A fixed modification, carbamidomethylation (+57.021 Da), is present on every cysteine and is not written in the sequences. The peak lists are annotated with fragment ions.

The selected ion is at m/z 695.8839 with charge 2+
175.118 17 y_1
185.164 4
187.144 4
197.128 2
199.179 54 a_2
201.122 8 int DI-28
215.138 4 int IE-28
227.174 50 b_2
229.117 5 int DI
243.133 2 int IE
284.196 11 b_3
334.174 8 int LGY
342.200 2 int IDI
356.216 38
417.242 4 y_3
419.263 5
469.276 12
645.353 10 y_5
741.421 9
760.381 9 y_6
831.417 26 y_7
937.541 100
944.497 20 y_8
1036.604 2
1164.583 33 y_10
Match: LLGYLADIDIER
P(correct): 99%
Alternative assignments: none
Mods: none
Chemical formula: C63H103N15O20
Monoisotopic mass: 1389.7504 Da
Precursor error: +2.1 ppm
Share of listed intensity explained: 60%
Probable second peptide in the scan: ILEVPVGPELIGR (2+), giving b_3 356.22, y_7 741.42, y_9 937.54, y_10 1036.60

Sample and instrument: Enzymatic digestion was performed using trypsin. MS instrument: Q Exactive HF.